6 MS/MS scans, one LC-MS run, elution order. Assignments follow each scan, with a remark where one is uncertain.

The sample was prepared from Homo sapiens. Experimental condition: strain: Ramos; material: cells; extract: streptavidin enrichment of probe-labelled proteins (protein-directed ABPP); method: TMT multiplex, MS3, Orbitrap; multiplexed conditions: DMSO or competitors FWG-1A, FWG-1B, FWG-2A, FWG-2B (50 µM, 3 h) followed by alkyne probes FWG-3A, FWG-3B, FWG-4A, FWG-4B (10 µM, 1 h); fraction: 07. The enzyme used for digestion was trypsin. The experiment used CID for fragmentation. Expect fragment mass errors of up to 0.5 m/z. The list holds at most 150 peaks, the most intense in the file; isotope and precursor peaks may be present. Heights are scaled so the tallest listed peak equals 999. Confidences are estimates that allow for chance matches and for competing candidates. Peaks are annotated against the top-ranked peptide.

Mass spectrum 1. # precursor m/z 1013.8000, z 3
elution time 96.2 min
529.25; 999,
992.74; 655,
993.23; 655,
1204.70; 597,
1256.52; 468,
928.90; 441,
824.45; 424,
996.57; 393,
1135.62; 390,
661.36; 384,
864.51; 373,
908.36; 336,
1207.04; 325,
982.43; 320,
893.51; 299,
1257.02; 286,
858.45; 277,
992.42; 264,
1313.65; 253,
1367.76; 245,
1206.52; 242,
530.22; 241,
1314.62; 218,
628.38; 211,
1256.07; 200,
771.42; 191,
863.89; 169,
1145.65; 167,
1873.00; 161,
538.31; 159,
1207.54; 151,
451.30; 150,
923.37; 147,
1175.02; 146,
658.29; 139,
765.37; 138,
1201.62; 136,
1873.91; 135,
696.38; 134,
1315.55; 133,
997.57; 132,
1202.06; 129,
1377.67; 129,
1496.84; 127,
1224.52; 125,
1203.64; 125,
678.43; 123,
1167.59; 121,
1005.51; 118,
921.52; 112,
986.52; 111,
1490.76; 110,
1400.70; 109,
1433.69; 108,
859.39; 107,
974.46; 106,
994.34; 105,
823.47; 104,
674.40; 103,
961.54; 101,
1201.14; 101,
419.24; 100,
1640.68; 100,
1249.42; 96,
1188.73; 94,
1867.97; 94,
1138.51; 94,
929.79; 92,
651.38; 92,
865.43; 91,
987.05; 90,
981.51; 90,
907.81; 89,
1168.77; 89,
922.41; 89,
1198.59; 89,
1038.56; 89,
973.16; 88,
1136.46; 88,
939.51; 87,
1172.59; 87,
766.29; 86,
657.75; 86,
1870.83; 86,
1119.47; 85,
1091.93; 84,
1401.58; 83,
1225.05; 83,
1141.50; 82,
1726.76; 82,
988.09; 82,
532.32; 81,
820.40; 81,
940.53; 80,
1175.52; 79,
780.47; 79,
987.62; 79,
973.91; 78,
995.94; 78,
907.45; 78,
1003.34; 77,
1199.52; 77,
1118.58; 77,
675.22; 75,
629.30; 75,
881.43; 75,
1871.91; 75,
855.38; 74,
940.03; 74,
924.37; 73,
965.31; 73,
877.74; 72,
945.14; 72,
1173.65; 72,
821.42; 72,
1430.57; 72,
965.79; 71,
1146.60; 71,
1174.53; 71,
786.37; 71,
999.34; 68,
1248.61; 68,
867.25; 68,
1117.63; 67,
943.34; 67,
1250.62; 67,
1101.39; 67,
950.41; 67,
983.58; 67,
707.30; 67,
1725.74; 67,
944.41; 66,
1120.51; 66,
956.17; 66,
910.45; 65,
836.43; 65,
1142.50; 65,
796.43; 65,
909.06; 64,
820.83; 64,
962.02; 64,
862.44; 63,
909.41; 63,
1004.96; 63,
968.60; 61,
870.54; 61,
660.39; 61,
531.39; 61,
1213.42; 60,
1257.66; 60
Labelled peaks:
- y4+, 529.25
- y4+ iso1, 530.22
- y5+, 628.38
- y5+ iso1, 629.30
- y6+, 765.37
- y6+ iso1, 766.29
- b4+, 771.42
- y14++, 820.40
- y7+, 836.43
- b5+, 858.45
- b5+ iso1, 859.39
- y15++ or b13++, 863.89
- y16++, 921.52
- y8+, 923.37
- y8+ iso1, 924.37
- b15-H2O++, 992.74
- y9+, 1038.56
- b18++, 1138.51
- b7+, 1141.50
- b7+ iso1, 1142.50
- y10+, 1167.59
- y10+ iso1, 1168.77
- b8+, 1198.59
- b8+ iso1, 1199.52
- b19++, 1206.52
- b20++, 1256.52
- b9+, 1313.65
- y11+, 1314.62
- y11+ iso1, 1315.55
- b10+, 1400.70
- b10+ iso1, 1401.58
- b13+, 1725.74
- y15+, 1726.76
- b14+, 1873.00
- b14+ iso1, 1873.91
Peptide: [TMTpro]-M[Oxidation]YGVSPWGDSPIDFEDSAHVPC[Carbamidomethyl]PR [very high, 98%]
Chemical formula: C128[13C]7H196N32[15N]2O42S2
Monoisotopic mass: 3038.3863 Da
Precursor error: -2.7 ppm
Bond coverage: 14 of 23
Taxon: Homo sapiens
Specificity: one end was not made by the enzyme
Residues the ladder does not order: M1-V4, P6-W7, P11-D13, P21-R24

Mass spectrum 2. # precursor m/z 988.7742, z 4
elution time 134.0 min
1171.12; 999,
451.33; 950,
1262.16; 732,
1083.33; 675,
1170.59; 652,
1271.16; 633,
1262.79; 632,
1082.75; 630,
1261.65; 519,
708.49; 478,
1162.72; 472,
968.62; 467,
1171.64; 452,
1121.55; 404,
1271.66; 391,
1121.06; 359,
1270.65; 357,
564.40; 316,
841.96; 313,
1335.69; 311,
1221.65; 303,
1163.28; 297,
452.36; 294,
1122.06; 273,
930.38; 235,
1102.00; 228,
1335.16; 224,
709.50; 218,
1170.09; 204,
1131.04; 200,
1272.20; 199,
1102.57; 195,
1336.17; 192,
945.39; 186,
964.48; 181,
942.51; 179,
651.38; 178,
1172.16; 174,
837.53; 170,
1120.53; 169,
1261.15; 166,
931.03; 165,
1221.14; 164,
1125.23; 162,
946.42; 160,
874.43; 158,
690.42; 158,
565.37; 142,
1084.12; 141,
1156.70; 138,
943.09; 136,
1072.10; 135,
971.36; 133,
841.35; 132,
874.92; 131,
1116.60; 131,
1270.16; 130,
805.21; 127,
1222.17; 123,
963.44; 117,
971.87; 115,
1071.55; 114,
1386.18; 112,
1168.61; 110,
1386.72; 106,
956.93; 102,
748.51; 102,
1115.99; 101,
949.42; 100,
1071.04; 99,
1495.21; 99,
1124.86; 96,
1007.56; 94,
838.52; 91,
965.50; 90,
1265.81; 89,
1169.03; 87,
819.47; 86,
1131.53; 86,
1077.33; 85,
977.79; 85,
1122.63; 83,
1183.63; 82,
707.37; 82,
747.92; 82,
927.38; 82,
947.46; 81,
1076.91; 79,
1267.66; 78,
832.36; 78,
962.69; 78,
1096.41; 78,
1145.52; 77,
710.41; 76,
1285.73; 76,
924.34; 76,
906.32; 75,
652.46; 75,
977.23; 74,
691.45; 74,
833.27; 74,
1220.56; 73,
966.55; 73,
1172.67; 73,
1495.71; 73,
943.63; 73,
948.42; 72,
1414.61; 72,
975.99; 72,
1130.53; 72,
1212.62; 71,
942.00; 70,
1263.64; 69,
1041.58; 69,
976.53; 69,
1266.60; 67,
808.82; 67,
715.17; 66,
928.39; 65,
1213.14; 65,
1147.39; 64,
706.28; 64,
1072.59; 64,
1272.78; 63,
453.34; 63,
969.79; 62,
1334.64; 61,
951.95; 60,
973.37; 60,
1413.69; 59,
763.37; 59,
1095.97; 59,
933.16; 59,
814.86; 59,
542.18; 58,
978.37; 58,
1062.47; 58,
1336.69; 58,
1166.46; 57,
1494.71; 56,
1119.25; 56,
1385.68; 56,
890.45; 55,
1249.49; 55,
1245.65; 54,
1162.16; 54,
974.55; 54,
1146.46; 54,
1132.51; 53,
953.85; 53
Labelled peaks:
- y1+, 451.33
- y2+, 564.40
- y3+, 651.38
- y3+ iso1, 652.46
- y4-H2O+, 690.42
- y4+, 708.49
- y4+ iso1, 709.50
- y5-H2O+, 819.47
- y5+, 837.53
- y5+ iso1, 838.52
- y19+++, 968.62
- y14++, 971.36
- b13++, 1071.04
- b14++, 1121.06
- b15++, 1170.59
- y7+, 1183.63
- b17++, 1270.65
- y9+, 1413.69
Peptide: [TMTpro]-M[Oxidation]LLADQGQSWK[TMTpro]EEVVTVETW[Dioxidation]QEGSLK[TMTpro] [high, 85%]
Chemical formula: C156[13C]21H282N36[15N]6O56S
Monoisotopic mass: 3951.0757 Da
Precursor error: -2.0 ppm
Bond coverage: 12 of 25
Taxon: Homo sapiens
Residues the ladder does not order: M1-G7, Q8-E12, T16-V17, E18-T19, W20-Q21

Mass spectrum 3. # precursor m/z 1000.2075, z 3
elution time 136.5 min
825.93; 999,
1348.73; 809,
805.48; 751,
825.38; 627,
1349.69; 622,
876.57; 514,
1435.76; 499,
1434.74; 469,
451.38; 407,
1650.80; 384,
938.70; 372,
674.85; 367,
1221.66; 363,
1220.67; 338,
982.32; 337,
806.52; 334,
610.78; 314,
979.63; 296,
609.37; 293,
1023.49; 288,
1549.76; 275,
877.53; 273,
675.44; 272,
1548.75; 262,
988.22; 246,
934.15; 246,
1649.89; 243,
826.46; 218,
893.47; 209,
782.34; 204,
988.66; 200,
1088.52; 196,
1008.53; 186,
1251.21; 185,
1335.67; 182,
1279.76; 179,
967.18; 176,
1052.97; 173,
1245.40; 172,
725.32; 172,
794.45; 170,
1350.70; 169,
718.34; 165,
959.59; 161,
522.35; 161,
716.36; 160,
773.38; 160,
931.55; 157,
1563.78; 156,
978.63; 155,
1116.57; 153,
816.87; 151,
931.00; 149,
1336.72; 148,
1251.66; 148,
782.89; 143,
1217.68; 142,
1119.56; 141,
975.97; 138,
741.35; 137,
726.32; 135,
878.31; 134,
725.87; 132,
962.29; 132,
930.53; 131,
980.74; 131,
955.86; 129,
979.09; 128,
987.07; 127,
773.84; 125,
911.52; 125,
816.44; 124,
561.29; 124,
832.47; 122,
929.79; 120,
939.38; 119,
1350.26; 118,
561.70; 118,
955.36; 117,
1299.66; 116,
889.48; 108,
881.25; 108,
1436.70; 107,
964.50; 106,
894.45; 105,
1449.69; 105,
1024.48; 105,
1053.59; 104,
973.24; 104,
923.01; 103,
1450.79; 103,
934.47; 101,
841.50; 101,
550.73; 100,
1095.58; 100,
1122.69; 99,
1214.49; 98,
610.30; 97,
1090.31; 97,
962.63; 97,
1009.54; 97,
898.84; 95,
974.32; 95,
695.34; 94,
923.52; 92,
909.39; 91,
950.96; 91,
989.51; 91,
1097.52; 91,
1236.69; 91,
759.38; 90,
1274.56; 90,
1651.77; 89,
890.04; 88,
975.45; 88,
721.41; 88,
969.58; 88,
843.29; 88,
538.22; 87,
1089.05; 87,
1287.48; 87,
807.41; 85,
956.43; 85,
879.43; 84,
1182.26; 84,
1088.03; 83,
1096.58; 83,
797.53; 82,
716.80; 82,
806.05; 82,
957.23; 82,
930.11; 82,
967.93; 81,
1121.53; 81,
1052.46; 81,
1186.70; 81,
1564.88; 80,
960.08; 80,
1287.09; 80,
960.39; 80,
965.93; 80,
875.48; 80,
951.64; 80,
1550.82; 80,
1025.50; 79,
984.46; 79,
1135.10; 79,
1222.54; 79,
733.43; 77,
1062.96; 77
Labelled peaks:
- y1+, 451.38
- y2+, 522.35
- y3+, 609.37
- y3+ iso1, 610.30
- y10++, 674.85
- b3+, 695.34
- b4+, 794.45
- y5+, 805.48
- b12++, 825.93
- b5-H2O+, 875.48
- y6+, 876.57
- y6+ iso1, 877.53
- y14++, 889.48
- b5+, 893.47
- b5+ iso1, 894.45
- b14++, 931.55
- y15++, 938.70
- b15++, 988.22
- b6+, 1008.53
- b6+ iso1, 1009.54
- y7+, 1023.49
- y7+ iso1, 1024.48
- b7+, 1121.53
- b8+, 1220.67
- y9+, 1251.66
- b9+, 1335.67
- b9+ iso1, 1336.72
- y10+, 1348.73
- y10+ iso1, 1349.69
- b10+, 1434.74
- b10+ iso1, 1435.76
- y11+, 1449.69
- y11+ iso1, 1450.79
- b11+, 1548.75
- b11+ iso1, 1549.76
- y12+, 1563.78
- y12+ iso1, 1564.88
- b12+, 1649.89
Peptide: [TMTpro]-NFEVVDLVDVNTPDLM[Oxidation]APVSAK[TMTpro] at M+1 [very high, 99%]
Chemical formula: C121[13C]14H219N27[15N]4O42S
Monoisotopic mass: 2996.6026 Da
Bond coverage: 18 of 21
Taxon: Homo sapiens
Residues the ladder does not order: N1-E3, P18-V19

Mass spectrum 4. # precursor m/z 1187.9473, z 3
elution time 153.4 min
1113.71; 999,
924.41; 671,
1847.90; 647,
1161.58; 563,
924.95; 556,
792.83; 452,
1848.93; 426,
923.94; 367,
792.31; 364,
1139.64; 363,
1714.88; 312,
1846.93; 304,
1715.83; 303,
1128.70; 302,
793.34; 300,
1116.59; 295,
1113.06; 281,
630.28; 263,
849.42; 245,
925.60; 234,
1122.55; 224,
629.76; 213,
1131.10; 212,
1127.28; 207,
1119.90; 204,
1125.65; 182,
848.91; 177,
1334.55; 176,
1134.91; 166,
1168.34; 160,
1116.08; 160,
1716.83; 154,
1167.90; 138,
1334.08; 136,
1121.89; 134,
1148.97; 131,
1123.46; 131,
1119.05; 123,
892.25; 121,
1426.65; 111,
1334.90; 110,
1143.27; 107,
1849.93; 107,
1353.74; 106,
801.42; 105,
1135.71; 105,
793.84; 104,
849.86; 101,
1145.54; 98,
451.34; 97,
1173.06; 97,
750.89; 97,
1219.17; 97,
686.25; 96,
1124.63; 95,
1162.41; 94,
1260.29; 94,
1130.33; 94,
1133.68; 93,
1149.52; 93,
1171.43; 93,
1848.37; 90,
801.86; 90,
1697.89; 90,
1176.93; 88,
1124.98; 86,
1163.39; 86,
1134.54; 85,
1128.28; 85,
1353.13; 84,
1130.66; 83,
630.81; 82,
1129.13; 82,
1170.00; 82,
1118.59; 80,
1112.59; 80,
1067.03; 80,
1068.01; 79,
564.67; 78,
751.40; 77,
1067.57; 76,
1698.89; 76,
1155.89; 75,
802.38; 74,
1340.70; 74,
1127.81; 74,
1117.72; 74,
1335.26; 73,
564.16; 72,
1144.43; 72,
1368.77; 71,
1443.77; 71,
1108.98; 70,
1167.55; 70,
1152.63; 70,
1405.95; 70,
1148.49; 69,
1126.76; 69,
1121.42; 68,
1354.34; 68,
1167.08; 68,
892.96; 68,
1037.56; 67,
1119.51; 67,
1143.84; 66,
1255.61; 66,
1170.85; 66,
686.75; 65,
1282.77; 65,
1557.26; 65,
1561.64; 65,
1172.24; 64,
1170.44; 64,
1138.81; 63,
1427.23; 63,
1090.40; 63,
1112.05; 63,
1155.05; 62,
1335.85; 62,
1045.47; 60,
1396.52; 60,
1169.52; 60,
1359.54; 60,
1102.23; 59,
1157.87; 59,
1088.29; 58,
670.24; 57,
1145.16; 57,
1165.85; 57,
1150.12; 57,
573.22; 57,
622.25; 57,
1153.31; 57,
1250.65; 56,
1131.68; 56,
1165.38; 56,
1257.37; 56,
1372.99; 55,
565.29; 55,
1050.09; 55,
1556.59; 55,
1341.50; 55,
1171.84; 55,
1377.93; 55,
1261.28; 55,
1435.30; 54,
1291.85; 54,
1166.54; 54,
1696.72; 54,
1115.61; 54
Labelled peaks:
- y3+, 451.34
- b8++, 629.76
- b10++, 750.89
- b11++, 801.42
- y16++, 924.41
- y9-NH3+, 1118.59
- b18-H2O++, 1131.10
- y20-H2O++, 1143.27
- b7+, 1145.54
- y10+, 1282.77
- b9-H2O+, 1353.74
- b12-NH3+, 1697.89
- b12-NH3+ iso1, 1698.89
- b12+, 1714.88
- b12+ iso1, 1715.83
- y16+, 1846.93
Peptide: [TMTpro]-HLDC[Carbamidomethyl]NSNLLETIPPELAGM[Oxidation]ESLELLYLR at M+1 [moderate, 75%]

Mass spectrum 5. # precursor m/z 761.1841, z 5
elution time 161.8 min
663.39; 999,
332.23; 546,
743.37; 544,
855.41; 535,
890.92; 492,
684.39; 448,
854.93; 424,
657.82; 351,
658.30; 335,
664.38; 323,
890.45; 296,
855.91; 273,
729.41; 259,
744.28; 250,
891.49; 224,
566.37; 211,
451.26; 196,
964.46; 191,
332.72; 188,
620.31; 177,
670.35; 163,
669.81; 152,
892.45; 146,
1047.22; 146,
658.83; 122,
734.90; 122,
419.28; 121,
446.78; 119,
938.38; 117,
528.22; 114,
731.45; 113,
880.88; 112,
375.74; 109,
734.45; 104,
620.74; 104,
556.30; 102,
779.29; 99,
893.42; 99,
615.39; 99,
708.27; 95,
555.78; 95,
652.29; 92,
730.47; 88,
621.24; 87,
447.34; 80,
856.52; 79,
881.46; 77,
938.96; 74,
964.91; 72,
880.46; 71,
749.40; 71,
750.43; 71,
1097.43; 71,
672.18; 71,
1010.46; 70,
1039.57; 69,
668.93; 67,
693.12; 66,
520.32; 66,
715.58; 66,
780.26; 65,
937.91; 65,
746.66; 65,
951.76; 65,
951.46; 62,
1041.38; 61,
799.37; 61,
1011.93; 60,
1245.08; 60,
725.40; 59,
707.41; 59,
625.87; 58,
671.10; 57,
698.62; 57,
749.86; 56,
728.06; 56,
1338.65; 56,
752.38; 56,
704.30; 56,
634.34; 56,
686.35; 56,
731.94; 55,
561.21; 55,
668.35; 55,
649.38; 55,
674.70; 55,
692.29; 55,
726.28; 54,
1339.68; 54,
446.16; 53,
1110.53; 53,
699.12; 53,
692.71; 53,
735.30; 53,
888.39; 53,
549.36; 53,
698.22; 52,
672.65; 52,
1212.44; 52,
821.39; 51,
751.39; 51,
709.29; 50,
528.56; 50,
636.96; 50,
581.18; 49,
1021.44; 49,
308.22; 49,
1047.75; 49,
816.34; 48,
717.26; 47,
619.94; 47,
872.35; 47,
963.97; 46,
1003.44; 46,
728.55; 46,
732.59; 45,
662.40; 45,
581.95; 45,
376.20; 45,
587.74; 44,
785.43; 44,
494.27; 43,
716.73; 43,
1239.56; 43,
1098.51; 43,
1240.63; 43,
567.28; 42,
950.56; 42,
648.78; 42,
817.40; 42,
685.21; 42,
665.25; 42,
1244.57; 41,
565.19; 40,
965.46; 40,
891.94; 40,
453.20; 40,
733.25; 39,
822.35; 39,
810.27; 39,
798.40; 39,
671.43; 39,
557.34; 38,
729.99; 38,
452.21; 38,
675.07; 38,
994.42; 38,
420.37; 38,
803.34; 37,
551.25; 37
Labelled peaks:
- y3++, 332.23
- y4++, 375.74
- b1+, 419.28
- b1+ iso1, 420.37
- b5++, 446.78
- y1+, 451.26
- y1+ iso1, 452.21
- b7++, 555.78
- y2+, 566.37
- y2+ iso1, 567.28
- b3+, 615.39
- b8++, 620.31
- y10++, 657.82
- y3+, 663.39
- y3+ iso1, 664.38
- b9++, 669.81
- b4+, 729.41
- y11++, 731.45
- b10++, 734.45
- y4+, 750.43
- y5+, 821.39
- b12++, 854.93
- y14++, 880.88
- b13++, 890.45
- y15++, 938.38
- y6+, 950.56
- b14++, 964.46
- b6+, 1039.57
- y17++, 1047.22
- b7+, 1110.53
- b8+, 1239.56
- b9+, 1338.65
- b9+ iso1, 1339.68
Peptide: [TMTpro]-NPVNYFAEVEQIAFDPSNM[Oxidation]PPGIEASPDK[TMTpro] at M+1 [very high, 98%]
Chemical formula: C158[13C]14H260N36[15N]4O54S
Monoisotopic mass: 3799.8900 Da
Bond coverage: 21 of 28
Taxon: Homo sapiens
Residues the ladder does not order: P2-V3, Q11-I12, P16-N18, P20-I23

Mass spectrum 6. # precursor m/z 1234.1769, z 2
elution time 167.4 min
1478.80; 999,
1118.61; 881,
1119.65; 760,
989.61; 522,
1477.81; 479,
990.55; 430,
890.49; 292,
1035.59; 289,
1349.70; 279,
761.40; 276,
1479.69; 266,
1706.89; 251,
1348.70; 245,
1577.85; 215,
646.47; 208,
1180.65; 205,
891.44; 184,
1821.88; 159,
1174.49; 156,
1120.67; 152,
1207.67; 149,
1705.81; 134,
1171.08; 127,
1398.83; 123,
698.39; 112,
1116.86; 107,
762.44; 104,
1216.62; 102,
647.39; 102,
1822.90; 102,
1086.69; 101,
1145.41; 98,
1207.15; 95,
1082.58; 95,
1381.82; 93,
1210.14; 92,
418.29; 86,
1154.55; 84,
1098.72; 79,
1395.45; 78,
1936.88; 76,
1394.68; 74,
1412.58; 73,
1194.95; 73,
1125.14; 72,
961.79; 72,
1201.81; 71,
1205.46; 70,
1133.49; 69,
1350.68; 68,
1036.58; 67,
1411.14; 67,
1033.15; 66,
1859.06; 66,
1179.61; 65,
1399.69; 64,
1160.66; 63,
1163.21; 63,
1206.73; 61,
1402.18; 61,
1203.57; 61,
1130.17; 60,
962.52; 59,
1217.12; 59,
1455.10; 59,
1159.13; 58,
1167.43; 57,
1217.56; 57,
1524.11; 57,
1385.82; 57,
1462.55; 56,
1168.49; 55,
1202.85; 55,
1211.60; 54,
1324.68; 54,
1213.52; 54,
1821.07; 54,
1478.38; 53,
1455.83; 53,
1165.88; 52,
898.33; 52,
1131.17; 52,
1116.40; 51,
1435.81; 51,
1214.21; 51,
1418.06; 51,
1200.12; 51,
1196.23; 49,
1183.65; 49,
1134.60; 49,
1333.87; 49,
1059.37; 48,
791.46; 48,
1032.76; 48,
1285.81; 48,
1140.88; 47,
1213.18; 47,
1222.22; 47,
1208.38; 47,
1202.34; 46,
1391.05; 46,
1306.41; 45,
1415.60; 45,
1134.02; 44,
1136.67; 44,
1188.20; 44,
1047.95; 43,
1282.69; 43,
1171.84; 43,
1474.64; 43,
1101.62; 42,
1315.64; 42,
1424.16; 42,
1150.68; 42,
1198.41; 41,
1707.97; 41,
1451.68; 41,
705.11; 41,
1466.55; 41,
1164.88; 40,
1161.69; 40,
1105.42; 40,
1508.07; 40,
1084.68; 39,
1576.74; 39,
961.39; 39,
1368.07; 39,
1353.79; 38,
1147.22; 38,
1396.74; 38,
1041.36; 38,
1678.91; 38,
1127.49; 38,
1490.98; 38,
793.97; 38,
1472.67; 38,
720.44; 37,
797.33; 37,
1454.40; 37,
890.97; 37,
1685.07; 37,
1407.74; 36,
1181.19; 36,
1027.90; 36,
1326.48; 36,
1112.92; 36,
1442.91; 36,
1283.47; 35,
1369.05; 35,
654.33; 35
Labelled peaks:
- b1+, 418.29
- b3+, 646.47
- b3+ iso1, 647.39
- b4+, 761.40
- b4+ iso1, 762.44
- b5+, 890.49
- b6+, 989.61
- b7+, 1086.69
- y10-NH3+, 1101.62
- y10+, 1118.61
- y10+ iso1, 1119.65
- y11-NH3+ or b8-NH3+, 1216.62
- b9+, 1348.70
- a10+, 1407.74
- b10+, 1435.81
- y13+, 1477.81
- y15+, 1705.81
Peptide: [TMTpro]-LLDDEVPFDSPLLVVYATR at M+1 [high, 85%]
Chemical formula: C108[13C]7H181N23[15N]2O34
Monoisotopic mass: 2465.3378 Da
Bond coverage: 8 of 18
Taxon: Homo sapiens
Residues the ladder does not order: L2-D3, F8-D9, P11-R19